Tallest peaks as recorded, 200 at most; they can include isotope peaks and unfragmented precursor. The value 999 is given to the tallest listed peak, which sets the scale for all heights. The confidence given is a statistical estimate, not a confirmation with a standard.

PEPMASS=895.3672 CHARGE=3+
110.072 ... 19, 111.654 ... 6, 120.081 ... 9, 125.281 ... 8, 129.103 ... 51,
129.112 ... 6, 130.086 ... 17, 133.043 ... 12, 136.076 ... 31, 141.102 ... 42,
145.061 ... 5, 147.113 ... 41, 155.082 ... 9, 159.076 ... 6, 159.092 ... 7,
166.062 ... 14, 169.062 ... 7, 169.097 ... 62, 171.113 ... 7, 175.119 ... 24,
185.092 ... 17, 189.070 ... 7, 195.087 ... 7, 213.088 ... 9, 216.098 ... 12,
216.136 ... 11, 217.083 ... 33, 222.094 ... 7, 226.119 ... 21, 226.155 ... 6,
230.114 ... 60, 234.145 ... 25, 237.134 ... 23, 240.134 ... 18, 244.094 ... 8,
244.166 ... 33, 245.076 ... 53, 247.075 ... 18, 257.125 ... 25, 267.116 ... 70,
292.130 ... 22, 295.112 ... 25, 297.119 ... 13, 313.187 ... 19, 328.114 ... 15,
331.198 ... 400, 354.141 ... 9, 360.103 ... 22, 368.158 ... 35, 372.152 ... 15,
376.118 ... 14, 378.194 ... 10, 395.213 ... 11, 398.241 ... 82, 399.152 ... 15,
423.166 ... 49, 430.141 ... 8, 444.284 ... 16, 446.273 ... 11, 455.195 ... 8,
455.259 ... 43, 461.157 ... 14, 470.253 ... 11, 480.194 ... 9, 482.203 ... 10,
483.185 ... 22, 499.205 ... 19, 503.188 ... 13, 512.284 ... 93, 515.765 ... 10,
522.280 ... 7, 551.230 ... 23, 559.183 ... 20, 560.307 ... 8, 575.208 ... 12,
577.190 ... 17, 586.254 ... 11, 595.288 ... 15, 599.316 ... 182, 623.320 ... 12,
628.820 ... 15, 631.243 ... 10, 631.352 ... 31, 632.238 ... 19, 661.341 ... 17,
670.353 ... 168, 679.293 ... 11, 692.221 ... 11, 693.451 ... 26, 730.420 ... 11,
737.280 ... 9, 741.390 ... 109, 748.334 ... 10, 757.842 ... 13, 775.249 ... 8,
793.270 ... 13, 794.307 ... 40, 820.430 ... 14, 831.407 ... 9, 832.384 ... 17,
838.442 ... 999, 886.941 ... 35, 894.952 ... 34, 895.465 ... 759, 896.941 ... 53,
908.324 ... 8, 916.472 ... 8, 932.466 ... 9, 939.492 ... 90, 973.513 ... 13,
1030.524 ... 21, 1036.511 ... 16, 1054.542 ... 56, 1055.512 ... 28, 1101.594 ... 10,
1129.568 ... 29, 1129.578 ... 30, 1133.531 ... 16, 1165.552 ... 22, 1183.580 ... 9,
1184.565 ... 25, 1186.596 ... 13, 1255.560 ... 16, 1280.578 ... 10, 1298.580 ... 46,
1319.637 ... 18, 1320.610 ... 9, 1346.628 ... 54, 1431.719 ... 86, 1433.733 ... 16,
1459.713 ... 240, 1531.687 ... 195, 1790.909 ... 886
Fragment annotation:
| m/z | ion |
|---|---|
| 129.10 | y1-H2O |
| 130.09 | y1-NH3 |
| 136.08 | imm(Y) |
| 141.10 | internal PA-CO |
| 145.06 | internal GS |
| 147.11 | y1 |
| 155.08 | internal GP |
| 159.08 | internal AS |
| 169.10 | internal PA |
| 189.07 | internal GM |
| 216.10 | internal ASG |
| 217.08 | internal DT |
| 226.16 | y2-H2O |
| 230.11 | internal AAS |
| 240.13 | internal PAA |
| 244.09 | internal GAD |
| 244.17 | y2 |
| 245.08 | internal DE |
| 247.08 | internal DM |
| 257.13 | internal QGA |
| 267.12 | a2 |
| 292.13 | internal YQ |
| 295.11 | b2 |
| 360.10 | internal DED |
| 376.12 | internal DME |
| 398.24 | y4 |
| 423.17 | b3 |
| 455.26 | y5 |
| 470.25 | y11²⁺ |
| 480.19 | b4 |
| 512.28 | y6 |
| 551.23 | b5 |
| 599.32 | y7 |
| 670.35 | y8 |
| 679.29 | b7 |
| 741.39 | y9 |
| 794.31 | b8 |
| 820.43 | y10-H2O |
| 838.44 | y10 |
| 908.32 | b9-NH3 |
| 939.49 | y11 |
| 1036.51 | y12-H2O |
| 1165.55 | y13-H2O |
| 1280.58 | y14-H2O |
| 1298.58 | y14 |
Leading candidate: MYQGAGADMEGSGMDEDTPAASGGPGPK 0.99
Modifications: none; Formula: C108H166N30O44S3; Monoisotopic mass: 2683.0836 Da; Mass error: -1.4 ppm; Intensity explained: 41%; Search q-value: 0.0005; Protein: Uncharacterized protein (LOC100843308, I1IHD0); Precursor neutral mass: 2683.080 Da; Stretches of unproven order: M1-Y2, G6-A7, M9-M14, D15-D17, P25-G26

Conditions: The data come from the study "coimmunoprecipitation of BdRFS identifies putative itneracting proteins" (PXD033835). Organism(s): Brachypodium distachyon. Sample details: material: leaf; health: healthy; extract: co-immunoprecipitation eluate, in-gel trypsin digest. Protein cleavage by trypsin. The spectra were recorded on Q Exactive HF. Multiply charged fragments may be listed at their singly charged m/z, since the data were charge-deconvoluted.